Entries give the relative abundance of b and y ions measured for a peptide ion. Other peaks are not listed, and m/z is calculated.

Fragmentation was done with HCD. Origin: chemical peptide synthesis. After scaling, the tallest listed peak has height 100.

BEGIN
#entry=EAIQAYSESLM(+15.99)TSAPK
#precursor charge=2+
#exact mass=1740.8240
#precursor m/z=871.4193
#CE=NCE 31
peak_mz	rel_int (%)	label
147.113	15	y1
201.087	100	b2
244.166	79	y2
314.171	28	b3
315.203	24	y3
402.235	15	y4
442.230	24	b4
503.282	28	y5
513.267	35	b5
650.318	22	y6
676.330	8	b6
763.402	18	y7
850.434	44	y8
979.477	29	y9
1066.509	95	y10
1229.572	91	y11
1239.556	4	b11
1300.609	85	y12
1428.667	22	y13
END

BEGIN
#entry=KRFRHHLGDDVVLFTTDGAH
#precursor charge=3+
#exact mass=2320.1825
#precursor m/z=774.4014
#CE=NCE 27
peak_mz	rel_int (%)	label
156.077	100	y1
227.114	8	y2
284.135	17	y3
574.315	33	b9++
631.829	42	b10++
730.897	8	b12++
787.439	17	b13++
860.973	17	b14++
1019.534	25	b17++
1048.045	17	b18++
1083.564	50	b19++
END

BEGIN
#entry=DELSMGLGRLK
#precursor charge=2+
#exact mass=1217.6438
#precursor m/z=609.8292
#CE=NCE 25
peak_mz	rel_int (%)	label
147.113	42	y1
245.077	100	b2
260.197	10	y2
358.161	23	b3
416.298	11	y3
431.252	17	y8++
445.193	18	b4
473.319	16	y4
487.794	41	y9++
552.316	25	y10++
586.404	8	y5
643.425	46	y6
774.465	29	y7
861.497	50	y8
974.582	10	y9
END

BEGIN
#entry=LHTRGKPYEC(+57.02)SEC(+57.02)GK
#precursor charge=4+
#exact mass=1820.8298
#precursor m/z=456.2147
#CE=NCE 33
peak_mz	rel_int (%)	label
147.113	14	y1
204.134	30	y2
251.150	42	b2
264.161	1	b7+++
290.623	2	y5++
318.515	2	b8+++
347.211	4	b6++
352.198	22	b3
361.530	5	b9+++
364.165	73	y3
370.639	8	y6++
395.738	3	b7++
414.873	4	b10+++
477.269	6	b8++
486.898	2	b12+++
493.208	34	y4
508.299	1	b4
524.570	32	y13+++
540.242	3	b13+++
541.791	13	b9++
559.249	3	b14+++
570.256	100	y14+++
580.240	80	y5
621.806	6	b10++
665.322	7	b11++
693.415	8	b6
729.843	4	b12++
740.270	42	y6
786.351	3	y13++
869.313	11	y7
1032.376	3	y8
END